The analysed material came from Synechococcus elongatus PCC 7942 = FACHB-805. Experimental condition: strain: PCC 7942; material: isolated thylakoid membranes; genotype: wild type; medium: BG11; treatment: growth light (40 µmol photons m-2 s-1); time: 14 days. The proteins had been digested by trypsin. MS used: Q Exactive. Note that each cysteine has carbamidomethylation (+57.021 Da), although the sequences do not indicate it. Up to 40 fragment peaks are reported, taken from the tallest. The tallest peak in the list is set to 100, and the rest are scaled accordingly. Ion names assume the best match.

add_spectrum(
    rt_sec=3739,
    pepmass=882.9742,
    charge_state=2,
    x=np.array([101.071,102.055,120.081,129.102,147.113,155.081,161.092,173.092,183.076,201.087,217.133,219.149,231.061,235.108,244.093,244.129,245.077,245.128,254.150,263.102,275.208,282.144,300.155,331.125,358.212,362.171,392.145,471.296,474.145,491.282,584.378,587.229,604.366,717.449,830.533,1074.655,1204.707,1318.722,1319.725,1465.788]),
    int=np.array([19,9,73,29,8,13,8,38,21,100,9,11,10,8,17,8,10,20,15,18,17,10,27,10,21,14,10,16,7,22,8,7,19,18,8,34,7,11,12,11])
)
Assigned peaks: y1 +K 147.113; y2 +K 275.208; y4 +TD 491.282; y5 +I 604.366; y6 +L 717.449; y7 +I 830.533; y9 +PF 1074.655; y11 +DE 1318.722; y12 +F 1465.788; b2 +EA 201.087; b3 +V 300.155; y1-H2O 129.102; b2-H2O 183.076; b3-H2O 282.144; a1 102.055; a2 173.092; int(PF-CO) 217.133; int(FD-CO) 235.108; int(DK) 244.129; int(DE) 245.077; int(PF) 245.128; int(FD) 263.102; int(PFI) 358.212; int(VFD) 362.171; int(FDE) 392.145; int(PFIL) 471.296; int(PFILI) 584.378; immonium F 120.081; y11 isotope 1319.725
Peptide call: EAVFDEPFILITDKK [firm]
Chemical formula: C83H129N17O25; Bonds covered: 10 of 14; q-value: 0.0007; Measured neutral mass: 1763.934 Da